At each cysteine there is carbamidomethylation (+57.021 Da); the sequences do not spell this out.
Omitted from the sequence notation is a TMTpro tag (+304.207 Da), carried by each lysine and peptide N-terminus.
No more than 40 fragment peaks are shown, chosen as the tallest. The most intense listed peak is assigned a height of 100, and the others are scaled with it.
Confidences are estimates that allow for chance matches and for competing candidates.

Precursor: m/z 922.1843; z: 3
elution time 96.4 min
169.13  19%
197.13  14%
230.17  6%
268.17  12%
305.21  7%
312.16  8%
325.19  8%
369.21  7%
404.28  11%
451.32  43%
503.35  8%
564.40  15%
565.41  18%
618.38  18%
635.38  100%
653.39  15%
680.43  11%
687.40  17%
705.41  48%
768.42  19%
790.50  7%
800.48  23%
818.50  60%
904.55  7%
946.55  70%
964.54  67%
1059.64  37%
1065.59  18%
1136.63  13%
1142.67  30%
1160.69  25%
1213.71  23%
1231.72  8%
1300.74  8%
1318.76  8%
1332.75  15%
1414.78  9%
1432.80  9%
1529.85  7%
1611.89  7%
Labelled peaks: 451.32 is y1 +K, 653.39 is y2 +W(+15.99), 768.42 is y3 +D, 964.54 is y5 +PV, 1065.59 is y6 +T, 1136.63 is y7 +A, 1332.75 is y9 +PV, 404.28 is b1 +V, 503.35 is b2 +V, 618.38 is b3 +D, 705.41 is b4 +S, 818.50 is b5 +L, 946.55 is b6 +Q, 1059.64 is b7 +L, 1160.69 is b8 +T, 1231.72 is b9 +A, 1318.76 is b10 +S, 1432.80 is b11 +N, 1529.85 is b12 +P, 635.38 is y2-H2O, 687.40 is b4-H2O, 800.48 is b5-H2O, 1142.67 is b8-H2O, 1213.71 is b9-H2O, 1300.74 is b10-H2O, 1414.78 is b11-H2O, 1611.89 is b13-NH3, 790.50 is a5, 169.13 is internal PV-CO, 197.13 is internal PV, 268.17 is internal PVA, 312.16 is internal PVD, 369.21 is internal PVAT, 305.21 is cleaved tag
Peptide call: VVDSLQLTASNPVATPVDW(+15.99)K [90%]
Modified residues: oxidation on W19 | Formula: C112[13C]14H204N26[15N]4O38 | Calculated monoisotopic mass: 2763.5304 Da | Cleavages seen: 18 of 19 | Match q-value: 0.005 | Protein: Peroxiredoxin-6 (Prdx6, O35244) | Protein positions: 163-182 | Measured neutral mass: 2763.531 Da | Residues whose order the peaks leave open: P16-V17

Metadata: This sample is of Rattus norvegicus origin. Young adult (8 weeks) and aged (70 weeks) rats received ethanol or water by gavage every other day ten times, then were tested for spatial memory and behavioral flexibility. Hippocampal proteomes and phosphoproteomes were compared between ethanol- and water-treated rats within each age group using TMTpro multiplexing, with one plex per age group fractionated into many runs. The sample: material: hippocampus; time: young adult (8 weeks old at start); tmt mix: ethanol gavage and water gavage rats; fraction: 6. The protein sample was treated with trypsin for digestion. Mass spectrometer used: Q Exactive HF.